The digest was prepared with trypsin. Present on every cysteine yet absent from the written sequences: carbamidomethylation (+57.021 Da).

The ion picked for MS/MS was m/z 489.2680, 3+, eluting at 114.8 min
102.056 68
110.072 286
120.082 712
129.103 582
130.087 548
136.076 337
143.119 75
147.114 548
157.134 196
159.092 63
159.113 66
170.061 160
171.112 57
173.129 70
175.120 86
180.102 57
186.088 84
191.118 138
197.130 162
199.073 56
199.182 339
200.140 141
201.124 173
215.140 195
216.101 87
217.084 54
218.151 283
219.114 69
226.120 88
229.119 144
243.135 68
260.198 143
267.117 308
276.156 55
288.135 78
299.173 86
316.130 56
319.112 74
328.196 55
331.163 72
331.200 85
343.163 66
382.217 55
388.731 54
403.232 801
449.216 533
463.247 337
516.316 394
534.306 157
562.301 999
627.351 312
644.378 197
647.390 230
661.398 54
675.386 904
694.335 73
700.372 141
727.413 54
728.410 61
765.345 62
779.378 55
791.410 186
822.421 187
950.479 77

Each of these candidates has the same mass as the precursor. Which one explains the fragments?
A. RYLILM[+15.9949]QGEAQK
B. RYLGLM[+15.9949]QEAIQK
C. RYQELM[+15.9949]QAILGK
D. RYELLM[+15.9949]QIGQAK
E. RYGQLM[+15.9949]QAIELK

D

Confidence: 99%
Assigned peaks: 562.301: b4 | 675.386: b5 | 403.232: y4 | 129.103: y1-H2O | 130.087: y1-NH3 | 147.114: y1 | 449.216: b3 | 516.316: y5 | 136.076: immonium Y | 627.351: y6-NH3 | 218.151: y2 | 647.390: a5 | 644.378: y6 | 215.140: int. EL-CO | 822.421: b6 | 791.410: y7 | 201.124: y2-NH3 | 534.306: a4 | 200.140: y2-H2O | 299.173: int. QIG | 186.088: int. GQ | 950.479: b7 | 143.119: int. IG-CO | 102.056: immonium E | 243.135: int. EL | 171.112: int. IG | 727.413: y7-CH4SO